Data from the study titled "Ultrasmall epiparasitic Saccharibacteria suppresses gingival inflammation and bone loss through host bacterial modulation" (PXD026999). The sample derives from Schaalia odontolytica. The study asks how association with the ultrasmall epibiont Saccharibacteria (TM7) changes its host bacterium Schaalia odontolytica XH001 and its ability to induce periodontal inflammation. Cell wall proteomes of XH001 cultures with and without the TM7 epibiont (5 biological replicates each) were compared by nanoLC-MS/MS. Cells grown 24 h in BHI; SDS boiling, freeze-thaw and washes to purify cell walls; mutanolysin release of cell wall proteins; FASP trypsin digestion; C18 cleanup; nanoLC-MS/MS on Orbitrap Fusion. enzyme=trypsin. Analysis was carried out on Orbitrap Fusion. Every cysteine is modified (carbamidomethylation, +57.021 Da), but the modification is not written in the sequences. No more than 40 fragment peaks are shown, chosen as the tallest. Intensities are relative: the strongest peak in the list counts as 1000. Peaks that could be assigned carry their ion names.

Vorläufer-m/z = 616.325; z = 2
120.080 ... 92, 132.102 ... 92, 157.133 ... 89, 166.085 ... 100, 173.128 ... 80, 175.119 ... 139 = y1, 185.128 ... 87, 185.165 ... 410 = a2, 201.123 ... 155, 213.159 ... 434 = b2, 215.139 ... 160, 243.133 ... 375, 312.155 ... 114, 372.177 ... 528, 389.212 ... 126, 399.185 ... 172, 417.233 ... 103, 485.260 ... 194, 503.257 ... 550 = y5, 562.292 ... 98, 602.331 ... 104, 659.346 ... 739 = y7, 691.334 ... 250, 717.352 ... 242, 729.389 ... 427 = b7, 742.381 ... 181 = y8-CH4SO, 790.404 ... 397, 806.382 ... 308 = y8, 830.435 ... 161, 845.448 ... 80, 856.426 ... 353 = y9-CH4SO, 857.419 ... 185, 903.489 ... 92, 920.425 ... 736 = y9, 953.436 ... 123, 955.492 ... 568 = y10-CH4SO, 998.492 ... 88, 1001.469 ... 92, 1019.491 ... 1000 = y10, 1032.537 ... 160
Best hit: IVVNM(ox)GVGEAAR [0.99]
Intensity explained: 56%; Protein: Large ribosomal subunit protein uL5 (rplE, A0A6N2SAU1); Position in protein: 35-46; Organism: Schaalia odontolytica; Neutral mass: 1230.635 Da; Residues the ladder does not order: I1-V2, G6-V7, G8-A11